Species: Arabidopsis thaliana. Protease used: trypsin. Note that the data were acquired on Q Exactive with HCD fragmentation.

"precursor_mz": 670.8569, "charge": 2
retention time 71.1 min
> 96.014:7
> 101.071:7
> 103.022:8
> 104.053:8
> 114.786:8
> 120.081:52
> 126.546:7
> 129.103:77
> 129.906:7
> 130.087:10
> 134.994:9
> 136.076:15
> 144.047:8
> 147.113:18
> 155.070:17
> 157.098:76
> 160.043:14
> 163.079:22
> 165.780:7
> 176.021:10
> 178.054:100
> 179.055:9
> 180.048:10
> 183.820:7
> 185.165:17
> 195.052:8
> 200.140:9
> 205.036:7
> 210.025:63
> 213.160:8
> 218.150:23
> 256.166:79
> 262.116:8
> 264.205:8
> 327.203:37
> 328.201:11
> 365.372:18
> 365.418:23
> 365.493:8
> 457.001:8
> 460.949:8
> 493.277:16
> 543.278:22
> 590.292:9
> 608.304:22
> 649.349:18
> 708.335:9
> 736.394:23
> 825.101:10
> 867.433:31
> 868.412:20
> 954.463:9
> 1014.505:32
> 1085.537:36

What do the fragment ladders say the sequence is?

For precursor m/z 670.8569 and charge 2+: neutral mass 1339.699 Da.

The y series goes from the C-terminus, and its starting value is water plus a proton (19.018):
y1 147.113: +128.095 = K
y2 218.150: +71.037 = A
y4 493.277: +275.127 = a gap that could be F + Q, or K + M(+15.99)
y5 608.304: +115.027 = D
y6 736.394: +128.090 = K
y7 867.433: +131.039 = M
y8 1014.505: +147.072 = F
y9 1085.537: +71.032 = A
Last y ion to MH+: 255.17 = a gap that could be R + V

The b series goes from the N-terminus, and its starting value is a proton (1.007):
b? 157.098: +156.091 = a gap that could be R, or G + V
b? 256.166: +99.068 = V
b? 327.203: +71.037 = A

Sequence with mass gaps: [gap 156.091]VAFMKD[gap 275.127]AK.

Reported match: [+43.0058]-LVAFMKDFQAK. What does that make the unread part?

- [+43.0058]-L: calculated 156.090, observed 156.091
- FQ: calculated 275.127, observed 275.127
The whole peptide comes to 1339.696 Da, against 1339.699 measured.

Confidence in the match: probable, 90%
Fragment matches: 101.071 -> Imm-Q; 104.053 -> Imm-M; 120.081 -> Imm-F; 129.103 -> a1; 130.087 -> y1-NH3; 147.113 -> y1; 157.098 -> b1; 200.140 -> y2-H2O; 218.150 -> y2; 256.166 -> b2; 327.203 -> b3; 493.277 -> y4; 543.278 -> y9^2; 590.292 -> y5-H2O; 608.304 -> y5; 736.394 -> y6; 867.433 -> y7; 1014.505 -> y8; 1085.537 -> y9